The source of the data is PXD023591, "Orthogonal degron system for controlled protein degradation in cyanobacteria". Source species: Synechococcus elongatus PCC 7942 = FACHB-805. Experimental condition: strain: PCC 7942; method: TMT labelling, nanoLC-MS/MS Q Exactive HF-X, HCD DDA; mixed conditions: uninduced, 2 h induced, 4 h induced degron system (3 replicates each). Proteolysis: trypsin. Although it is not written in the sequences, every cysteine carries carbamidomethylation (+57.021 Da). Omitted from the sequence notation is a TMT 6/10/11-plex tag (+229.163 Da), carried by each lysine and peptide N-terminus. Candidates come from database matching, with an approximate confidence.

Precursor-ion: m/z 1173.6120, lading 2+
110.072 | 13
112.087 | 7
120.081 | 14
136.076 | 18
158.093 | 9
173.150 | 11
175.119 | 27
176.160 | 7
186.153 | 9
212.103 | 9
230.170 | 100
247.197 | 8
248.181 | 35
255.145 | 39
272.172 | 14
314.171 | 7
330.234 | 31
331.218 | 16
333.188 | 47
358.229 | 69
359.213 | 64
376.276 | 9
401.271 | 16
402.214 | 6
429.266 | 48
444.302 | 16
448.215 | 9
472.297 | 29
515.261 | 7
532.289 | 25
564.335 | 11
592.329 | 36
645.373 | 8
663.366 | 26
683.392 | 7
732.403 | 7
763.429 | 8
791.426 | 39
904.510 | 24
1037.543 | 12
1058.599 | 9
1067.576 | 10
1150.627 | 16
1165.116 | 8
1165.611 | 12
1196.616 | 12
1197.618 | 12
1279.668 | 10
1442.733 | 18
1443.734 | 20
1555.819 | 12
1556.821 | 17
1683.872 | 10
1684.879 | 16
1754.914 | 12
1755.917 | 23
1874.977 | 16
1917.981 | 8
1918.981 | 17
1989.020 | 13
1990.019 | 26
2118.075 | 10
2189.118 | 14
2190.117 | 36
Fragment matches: imm. R-NH3 at 112.087, imm. F at 120.081, imm. Y at 136.076, y1-NH3 at 158.093, y1 at 175.119, whole tag at 230.170, y2-NH3 at 255.145, y2 at 272.172, a1 at 330.234, b1 at 358.229, a2 at 401.271, b2 at 429.266, y4-NH3 at 515.261, y4 at 532.289, a3 at 564.335, b3 at 592.329, y5 at 645.373, b4 at 663.366, y6 at 732.403, a5 at 763.429, b5 at 791.426, b6 at 904.510, y9 at 1037.543, b7 at 1067.576, y10 at 1150.627, precursor-NH3++ at 1165.116, precursor-NH3++ iso1 at 1165.611, b8 at 1196.616, b8 iso1 at 1197.618, y11 at 1279.668, y12 at 1442.733, y12 iso1 at 1443.734, y13 at 1555.819, y13 iso1 at 1556.821, y14 at 1683.872, y14 iso1 at 1684.879, y15 at 1754.914, y15 iso1 at 1755.917, y16 at 1917.981, y16 iso1 at 1918.981, y17 at 1989.020, y17 iso1 at 1990.019
Sequence: QAYAQLYELGFTSLPYPR
Assignment confidence: probable, 90%
Modified residues: only the fixed ones
Bonds covered: 14 of 17
Residues the ladder does not order: G10-T12, P15-Y16